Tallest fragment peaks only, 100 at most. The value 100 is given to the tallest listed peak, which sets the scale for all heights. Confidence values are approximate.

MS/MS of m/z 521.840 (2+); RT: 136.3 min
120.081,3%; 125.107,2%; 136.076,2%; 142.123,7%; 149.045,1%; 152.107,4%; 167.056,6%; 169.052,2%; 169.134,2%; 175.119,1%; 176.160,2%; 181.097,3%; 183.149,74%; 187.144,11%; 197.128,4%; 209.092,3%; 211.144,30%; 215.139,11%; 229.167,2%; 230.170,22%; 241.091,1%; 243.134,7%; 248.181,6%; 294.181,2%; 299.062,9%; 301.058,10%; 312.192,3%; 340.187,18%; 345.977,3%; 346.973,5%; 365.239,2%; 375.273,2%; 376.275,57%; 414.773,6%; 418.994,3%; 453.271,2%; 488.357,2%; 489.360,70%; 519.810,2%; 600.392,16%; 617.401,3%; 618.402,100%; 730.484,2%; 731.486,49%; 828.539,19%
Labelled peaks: 376.275: y1+ | 489.360: y2+ | 618.402: y3+ | 731.486: y4+ | 828.539: y5+ | 414.773: y5++ | 215.139: b2+ | 312.192: b3+ | 600.392: y3-H2O+ | 197.128: b2-H2O+ | 294.181: b3-H2O+ | 187.144: a2+ | 183.149: internal PL-CO | 211.144: internal PL | 243.134: internal LE | 340.187: internal PLE | 453.271: internal PLEL | 230.170: intact tag
Candidates:
1) LTPLELK[+229.1629] (confidence 0.50)
2) LTPLEIK[+229.1629] (confidence 0.50)

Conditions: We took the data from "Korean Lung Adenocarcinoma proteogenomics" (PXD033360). Sample organism: Homo sapiens. Experimental condition: material: lung tissue; clinical group: never-smoker lung adenocarcinoma without EGFR or ALK alteration; extract: tryptic peptides, high-pH reversed-phase fraction, global proteome; fraction: 18. Protease used: trypsin. How were the spectra acquired? On Q Exactive, using HCD.